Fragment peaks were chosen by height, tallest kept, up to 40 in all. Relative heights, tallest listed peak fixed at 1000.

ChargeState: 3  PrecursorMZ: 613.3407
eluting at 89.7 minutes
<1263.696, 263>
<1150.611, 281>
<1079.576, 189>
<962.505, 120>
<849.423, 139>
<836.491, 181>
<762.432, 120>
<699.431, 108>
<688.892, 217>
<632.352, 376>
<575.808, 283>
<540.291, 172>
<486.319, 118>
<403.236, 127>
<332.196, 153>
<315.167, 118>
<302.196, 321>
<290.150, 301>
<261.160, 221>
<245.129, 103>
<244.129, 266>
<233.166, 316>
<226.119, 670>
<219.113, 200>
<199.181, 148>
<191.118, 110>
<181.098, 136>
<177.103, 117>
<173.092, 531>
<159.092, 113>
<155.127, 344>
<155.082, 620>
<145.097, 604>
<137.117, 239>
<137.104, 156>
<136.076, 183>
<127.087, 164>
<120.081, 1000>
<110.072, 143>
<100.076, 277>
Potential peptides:
1) ATAAFILANEHNVALFK(+8) (confidence 0.99)
Calculated monoisotopic mass: 1836.9978 Da
Precursor mass error: +1.4 ppm
Bonds covered: 12 of 16
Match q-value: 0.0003
Protein's organism: Homo sapiens
Precursor neutral mass: 1837.000 Da
Order taken from the database: A1-T2, N9-E10, N12-V13, A14-L15
Fragment assignments:
mz,ion
155.13,y1+
302.20,y2+
486.32,y4+
699.43,y6+
836.49,y7+
1079.58,y9+
540.29,y9++
1150.61,y10+
575.81,y10++
1263.70,y11+
632.35,y11++
688.89,y12++
762.43,y13++
173.09,b2+
244.13,b3+
315.17,b4+
137.12,y1-H2O+
155.08,b2-H2O+
226.12,b3-H2O+
145.10,a2+
191.12,internal-AF-CO
219.11,internal-AF
233.17,internal-FI-CO
261.16,internal-FI
290.15,internal-AAF
332.20,internal-AFI
403.24,internal-AAFI
110.07,immonium H
120.08,immonium F

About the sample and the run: Sample from Homo sapiens. Quantitative proteomic characterization of stomach (gastric) cancer cell lines using a SILAC-labelled reference proteome as an internal standard. Several gastric cancer cell lines (SNU-1, SNU-5, SNU-16, MKN-45, MKN-74) were analysed with replicates and peptide fractionation. Sample conditions: strain: SNU-1; material: cells; health: stomach cancer; fraction: fraction 7. The sample was digested using trypsin. The spectra come from Q Exactive, and fragmentation was by HCD.